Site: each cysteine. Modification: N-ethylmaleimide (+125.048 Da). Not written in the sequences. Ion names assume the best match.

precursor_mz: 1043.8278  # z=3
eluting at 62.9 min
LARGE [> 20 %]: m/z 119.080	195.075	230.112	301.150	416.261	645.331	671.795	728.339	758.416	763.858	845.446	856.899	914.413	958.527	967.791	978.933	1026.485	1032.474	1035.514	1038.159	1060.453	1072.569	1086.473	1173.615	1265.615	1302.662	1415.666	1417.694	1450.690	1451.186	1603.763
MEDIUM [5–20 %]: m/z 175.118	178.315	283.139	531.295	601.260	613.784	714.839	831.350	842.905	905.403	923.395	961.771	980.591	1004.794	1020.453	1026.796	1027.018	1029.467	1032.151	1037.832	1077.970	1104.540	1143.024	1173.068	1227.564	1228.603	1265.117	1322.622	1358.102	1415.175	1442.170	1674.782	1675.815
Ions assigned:
mz,ion
175.118,y1 +R
416.261,y3 +LQ
531.295,y4 +D
645.331,y5 +N
758.416,y6 +L
845.446,y7 +S
958.527,y8 +L
1072.569,y9 +N
1173.615,y10 +T
1302.662,y11 +E
1417.694,y12 +D
1603.763,y13 +W
1674.782,y14 +A
1035.514,y18++
1265.117,y22++
1322.622,y23++ +D
1415.175,y25++ +GQ
1450.690,y26++ +A
230.112,b2 +TQ
301.150,b3 +A
601.260,b6 +GQD
923.395,b9 +GQH
1060.453,b10 +H
671.795,b13++ +PGQ
728.339,b14++ +L
763.858,b15++ +A
856.899,b16++ +W
914.413,b17++ +D
978.933,b18++ +E
1029.467,b19++ +T
1086.473,b20++ +N
1143.024,b21++ +L
1027.018,y18-NH3++
1442.170,y26-NH3++
283.139,b3-H2O
1020.453,b19-H2O++
1077.970,b20-NH3++
1037.832,precursor-H2O+++
1038.159,precursor-NH3+++
1265.615,y22++ 13C
1415.666,y25++ 13C
1451.186,y26++ 13C
Proposed sequence: TQAGQDGQHHPGQLAWDETNLSLNDLQR
Confidence in the match: high, 99%
Elemental formula: C131H201N43O47
Explained intensity: 80%
Stretches of unproven order: T1-Q2, G4-Q5, G7-H9, P11-Q13, L26-Q27

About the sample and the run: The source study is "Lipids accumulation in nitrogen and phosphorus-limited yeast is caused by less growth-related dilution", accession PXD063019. The study's record names Yarrowia lipolytica and Rhodotorula toruloides. Proteolysis: trypsin. Precursor fragmentation: HCD.